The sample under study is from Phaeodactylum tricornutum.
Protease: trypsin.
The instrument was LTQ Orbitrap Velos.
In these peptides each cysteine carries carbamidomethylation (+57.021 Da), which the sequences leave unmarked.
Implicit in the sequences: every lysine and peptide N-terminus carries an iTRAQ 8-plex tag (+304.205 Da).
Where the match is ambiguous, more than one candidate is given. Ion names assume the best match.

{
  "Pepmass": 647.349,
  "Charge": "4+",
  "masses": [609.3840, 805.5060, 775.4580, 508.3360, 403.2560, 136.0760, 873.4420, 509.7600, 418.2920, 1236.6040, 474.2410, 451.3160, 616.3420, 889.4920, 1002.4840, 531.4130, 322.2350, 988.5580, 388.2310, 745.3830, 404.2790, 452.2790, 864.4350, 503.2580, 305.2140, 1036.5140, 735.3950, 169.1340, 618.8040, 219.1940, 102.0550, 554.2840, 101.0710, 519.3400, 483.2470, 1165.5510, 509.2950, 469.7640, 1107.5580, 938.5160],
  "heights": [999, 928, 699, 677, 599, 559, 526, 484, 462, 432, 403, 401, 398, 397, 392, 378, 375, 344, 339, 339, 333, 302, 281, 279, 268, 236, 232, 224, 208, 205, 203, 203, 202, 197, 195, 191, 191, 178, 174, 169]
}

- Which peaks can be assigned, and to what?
  609.38 y3
805.51 y5
508.34 y2
403.26 y5 2+
1236.60 b9
451.32 y1
452.28 b1
864.44 b5
305.21 whole tag
1036.51 b7
735.40 b4
102.06 imm(E)
509.30 b2
1107.56 b8

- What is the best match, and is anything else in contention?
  {"FGPEETAAEITTTEPVTGK": "99%"}